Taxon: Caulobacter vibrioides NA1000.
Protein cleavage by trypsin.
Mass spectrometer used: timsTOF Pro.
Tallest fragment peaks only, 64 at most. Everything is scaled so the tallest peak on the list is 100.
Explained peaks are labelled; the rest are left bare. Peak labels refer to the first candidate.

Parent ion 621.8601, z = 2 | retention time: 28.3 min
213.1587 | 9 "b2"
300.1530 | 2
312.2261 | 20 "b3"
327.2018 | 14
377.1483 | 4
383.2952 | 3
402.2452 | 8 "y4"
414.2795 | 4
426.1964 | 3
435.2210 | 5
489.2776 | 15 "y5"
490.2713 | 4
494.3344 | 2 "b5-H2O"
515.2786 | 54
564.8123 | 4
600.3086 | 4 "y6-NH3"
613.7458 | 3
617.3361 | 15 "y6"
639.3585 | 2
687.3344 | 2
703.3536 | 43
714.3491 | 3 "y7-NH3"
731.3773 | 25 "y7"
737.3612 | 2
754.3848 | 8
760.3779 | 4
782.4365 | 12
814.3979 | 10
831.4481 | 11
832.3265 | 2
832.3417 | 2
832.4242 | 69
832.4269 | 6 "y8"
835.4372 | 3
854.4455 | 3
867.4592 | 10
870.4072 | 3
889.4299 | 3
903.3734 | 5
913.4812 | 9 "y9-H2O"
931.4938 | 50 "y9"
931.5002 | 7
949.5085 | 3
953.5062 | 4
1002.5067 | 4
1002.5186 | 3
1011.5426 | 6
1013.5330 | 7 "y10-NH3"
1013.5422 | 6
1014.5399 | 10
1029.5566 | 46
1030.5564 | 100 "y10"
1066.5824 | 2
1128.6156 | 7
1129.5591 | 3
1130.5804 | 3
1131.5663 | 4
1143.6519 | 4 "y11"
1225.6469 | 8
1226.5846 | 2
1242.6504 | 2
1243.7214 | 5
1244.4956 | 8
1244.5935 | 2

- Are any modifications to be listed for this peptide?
  The answer is no.

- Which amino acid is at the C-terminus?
  Arginine, i.e. R.

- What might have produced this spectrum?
  VLVVTNQSGIGR - 0.99
Likely co-fragmented peptide: NDFLDNAHGLK [z=2] - 639.36 y6, 754.38 y7, 1014.54 y9, 1129.56 y10